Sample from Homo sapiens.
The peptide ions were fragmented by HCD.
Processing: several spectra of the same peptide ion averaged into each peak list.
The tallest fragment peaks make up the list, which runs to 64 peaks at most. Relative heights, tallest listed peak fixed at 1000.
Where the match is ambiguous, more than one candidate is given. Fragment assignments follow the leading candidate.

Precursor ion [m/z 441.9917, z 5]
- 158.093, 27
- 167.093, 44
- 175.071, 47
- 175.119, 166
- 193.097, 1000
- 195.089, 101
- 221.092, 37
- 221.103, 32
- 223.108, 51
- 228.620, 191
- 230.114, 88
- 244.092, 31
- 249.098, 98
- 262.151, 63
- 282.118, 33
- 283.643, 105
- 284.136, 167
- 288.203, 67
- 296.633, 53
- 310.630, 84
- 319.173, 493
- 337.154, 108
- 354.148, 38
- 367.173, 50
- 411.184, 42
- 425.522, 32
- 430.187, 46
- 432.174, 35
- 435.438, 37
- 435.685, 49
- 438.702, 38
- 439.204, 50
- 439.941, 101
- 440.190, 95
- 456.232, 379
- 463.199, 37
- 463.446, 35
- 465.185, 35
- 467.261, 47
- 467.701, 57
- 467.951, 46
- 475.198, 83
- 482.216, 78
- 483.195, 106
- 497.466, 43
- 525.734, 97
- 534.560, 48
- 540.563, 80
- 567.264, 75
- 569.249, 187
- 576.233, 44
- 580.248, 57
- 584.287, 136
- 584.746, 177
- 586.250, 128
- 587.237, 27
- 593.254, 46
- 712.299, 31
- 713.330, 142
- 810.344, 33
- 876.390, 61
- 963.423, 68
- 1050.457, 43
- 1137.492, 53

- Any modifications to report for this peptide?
  None.

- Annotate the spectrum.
  175.12 y_1+ +R, 262.15 y_2+ +S, 319.17 y_3+ +G, 456.23 y_4+ +H, 228.62 y_4++, 584.29 y_5+ +Q, 713.33 y_6+ +E, 876.39 y_7+ +Y, 438.70 y_7++, 963.42 y_8+ +S, 482.22 y_8++, 1050.46 y_9+ +S, 525.73 y_9++, 1137.49 y_10+ +S, 569.25 y_10++, 425.52 y_11+++ +H, 810.34 y_16++, 540.56 y_16+++, 586.25 y_17+++ +H, 221.09 b_2+ +GY, 158.09 y_1-NH3+, 439.20 y_4-NH3+, 567.26 y_5-NH3+, 283.64 y_5-H2O++, 284.14 y_5-NH3++, 430.19 y_7-NH3++, 193.10 a_2+, 167.09 internal-HG-CO, 175.07 internal-SS, 195.09 internal-HG, 230.11 internal-TQ, 282.12 internal-HGS, 367.17 internal-TQH

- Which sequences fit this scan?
  GYTQHGSGSGHSSSYEQHGSR, 99%

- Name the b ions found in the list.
  b2.

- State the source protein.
  Hornerin (HRNR, Q86YZ3), residues 943 to 963.

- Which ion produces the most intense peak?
  Ion a_2+ is the peak at m/z 193.097: the first 2 residues (GY), charge 1+, minus CO.

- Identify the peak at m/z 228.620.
  Ion y_4++ is the peak at m/z 228.620: the last 4 residues (HGSR), charge 2+.